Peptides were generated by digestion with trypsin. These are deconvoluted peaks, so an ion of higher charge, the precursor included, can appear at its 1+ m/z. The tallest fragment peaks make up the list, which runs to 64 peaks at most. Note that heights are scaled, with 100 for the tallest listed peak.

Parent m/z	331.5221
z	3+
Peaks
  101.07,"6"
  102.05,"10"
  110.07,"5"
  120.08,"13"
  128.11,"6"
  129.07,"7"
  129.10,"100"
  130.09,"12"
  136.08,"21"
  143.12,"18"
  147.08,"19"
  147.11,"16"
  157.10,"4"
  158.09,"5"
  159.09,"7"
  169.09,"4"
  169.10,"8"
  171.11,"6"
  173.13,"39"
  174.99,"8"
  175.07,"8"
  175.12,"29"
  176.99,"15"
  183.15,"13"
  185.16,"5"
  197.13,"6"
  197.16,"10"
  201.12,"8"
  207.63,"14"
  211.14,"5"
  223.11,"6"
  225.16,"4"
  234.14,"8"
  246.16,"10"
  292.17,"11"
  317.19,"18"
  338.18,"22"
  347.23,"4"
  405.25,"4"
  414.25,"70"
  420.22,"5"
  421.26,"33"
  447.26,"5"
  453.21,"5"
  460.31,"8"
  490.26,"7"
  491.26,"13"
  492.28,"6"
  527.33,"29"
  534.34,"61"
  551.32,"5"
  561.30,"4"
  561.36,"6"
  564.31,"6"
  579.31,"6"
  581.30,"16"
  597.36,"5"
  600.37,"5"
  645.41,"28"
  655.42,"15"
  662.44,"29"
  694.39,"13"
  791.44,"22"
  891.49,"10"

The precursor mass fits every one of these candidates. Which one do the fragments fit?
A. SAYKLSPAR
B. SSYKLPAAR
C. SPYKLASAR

B (SSYKLPAAR). Matches among the b and y ions: 2 for A, 9 for B and 3 for C.

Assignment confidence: 0.99
Peak annotations: 136.08 -> imm(Y), 147.08 -> a2, 158.09 -> y1-17, 175.07 -> b2, 175.12 -> y1, 207.63 -> y4^2, 246.16 -> y2, 317.19 -> y3, 405.25 -> internal YKL, 414.25 -> y4, 492.28 -> internal SYKL, 527.33 -> y5, 551.32 -> a5, 561.30 -> b5-18, 579.31 -> b5, 655.42 -> y6